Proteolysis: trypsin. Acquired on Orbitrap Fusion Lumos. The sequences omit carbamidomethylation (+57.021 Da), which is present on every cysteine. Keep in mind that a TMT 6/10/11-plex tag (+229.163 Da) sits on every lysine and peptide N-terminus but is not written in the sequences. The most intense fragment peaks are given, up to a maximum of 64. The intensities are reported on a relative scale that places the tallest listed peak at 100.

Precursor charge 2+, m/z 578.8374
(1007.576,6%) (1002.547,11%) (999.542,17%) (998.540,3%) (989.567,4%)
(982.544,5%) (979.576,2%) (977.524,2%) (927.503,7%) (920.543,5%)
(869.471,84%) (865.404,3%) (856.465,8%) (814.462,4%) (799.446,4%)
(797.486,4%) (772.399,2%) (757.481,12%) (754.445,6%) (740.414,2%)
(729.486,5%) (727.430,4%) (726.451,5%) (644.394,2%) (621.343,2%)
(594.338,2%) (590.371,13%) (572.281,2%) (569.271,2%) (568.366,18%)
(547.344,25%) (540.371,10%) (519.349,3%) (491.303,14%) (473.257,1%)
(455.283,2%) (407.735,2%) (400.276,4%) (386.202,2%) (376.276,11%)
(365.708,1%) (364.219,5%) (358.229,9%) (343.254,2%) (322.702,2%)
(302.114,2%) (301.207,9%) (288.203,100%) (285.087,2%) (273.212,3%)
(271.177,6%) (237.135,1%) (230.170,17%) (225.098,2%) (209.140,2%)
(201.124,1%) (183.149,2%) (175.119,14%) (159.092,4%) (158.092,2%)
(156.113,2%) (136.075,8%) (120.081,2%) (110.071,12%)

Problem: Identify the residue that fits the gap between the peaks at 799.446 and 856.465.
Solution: The match is glycine (G): gap 57.019, residue mass 57.021.

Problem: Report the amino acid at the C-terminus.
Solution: Arginine, i.e. R.

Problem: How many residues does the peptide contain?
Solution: 8 residues long.

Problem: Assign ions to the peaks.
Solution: y1 +R 175.119 | y2 +L 288.203 | y6 799.446 | y7 +G 856.465 | b1 +A 301.207 | b2 +G 358.229 | b3 +P 455.283 | b4 +I 568.366 | b5 +W 754.445 | b6 +D 869.471 | y1-NH3 158.092 | y2-NH3 271.177 | y3-NH3 386.202 | y4-NH3 572.281 | a1 273.212 | a4 540.371 | a5 726.451 | internal WD 302.114 | imm(W) 159.092 | tag ion 230.170

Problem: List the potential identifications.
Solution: AGPIWDLR
Probability correct: 99%

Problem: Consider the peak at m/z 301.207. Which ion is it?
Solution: The peak at m/z 301.207 is b1: the first residue (A), charge 1+.

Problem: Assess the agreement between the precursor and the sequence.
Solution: The error is -0.1 ppm relative to the theoretical m/z of 578.8374.

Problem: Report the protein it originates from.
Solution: RRM domain-containing protein (HNRNPR, A0ABI8A0B9), residues 195 to 202; number of other genes with the same peptide: 1.

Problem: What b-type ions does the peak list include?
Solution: b1, b2, b3, b4, b5 and b6.